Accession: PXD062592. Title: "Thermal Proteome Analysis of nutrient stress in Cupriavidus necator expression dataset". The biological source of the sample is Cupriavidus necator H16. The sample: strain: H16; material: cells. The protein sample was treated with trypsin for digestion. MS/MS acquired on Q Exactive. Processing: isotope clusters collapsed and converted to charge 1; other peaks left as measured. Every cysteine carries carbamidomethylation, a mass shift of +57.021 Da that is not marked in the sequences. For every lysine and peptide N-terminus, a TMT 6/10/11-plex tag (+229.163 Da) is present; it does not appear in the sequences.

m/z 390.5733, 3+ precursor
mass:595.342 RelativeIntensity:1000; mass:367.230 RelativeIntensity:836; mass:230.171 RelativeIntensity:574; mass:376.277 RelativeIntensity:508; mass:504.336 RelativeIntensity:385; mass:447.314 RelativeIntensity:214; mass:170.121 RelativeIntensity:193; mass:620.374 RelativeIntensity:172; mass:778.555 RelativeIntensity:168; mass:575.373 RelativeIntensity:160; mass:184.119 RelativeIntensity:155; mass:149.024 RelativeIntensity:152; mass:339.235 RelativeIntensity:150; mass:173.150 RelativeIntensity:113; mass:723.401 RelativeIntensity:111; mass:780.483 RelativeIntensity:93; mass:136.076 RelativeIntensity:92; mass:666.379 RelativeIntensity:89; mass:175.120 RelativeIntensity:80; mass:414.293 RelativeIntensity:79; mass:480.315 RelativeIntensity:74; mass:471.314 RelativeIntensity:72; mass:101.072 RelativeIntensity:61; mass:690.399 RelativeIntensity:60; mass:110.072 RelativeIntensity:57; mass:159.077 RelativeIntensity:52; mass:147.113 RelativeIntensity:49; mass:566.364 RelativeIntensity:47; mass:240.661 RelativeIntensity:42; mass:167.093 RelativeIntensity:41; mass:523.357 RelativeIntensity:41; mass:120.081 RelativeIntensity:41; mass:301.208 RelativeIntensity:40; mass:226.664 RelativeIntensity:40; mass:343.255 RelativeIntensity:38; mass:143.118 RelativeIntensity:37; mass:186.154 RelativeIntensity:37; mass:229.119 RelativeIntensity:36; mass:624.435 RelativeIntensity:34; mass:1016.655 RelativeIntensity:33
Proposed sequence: HLDAGAK
Probability correct: 99%
Not ruled out: -
Modified residues: only the fixed ones; Calculated mass: 1168.6970 Da; Bond coverage: 6 of 6; Source protein: Glyceraldehyde-3-phosphate dehydrogenase (gapA, Q0K700); Measured neutral mass: 1168.698 Da
Fragment matches: 110.072 [immonium H], 184.119 [b1 2+], 229.119 [int(LD)], 230.171 [tag ion], 240.661 [b2 2+], 339.235 [a1], 367.230 [b1], 376.277 [y1], 447.314 [y2], 480.315 [b2], 504.336 [y3], 575.373 [y4], 595.342 [b3], 666.379 [b4], 690.399 [y5], 723.401 [b5]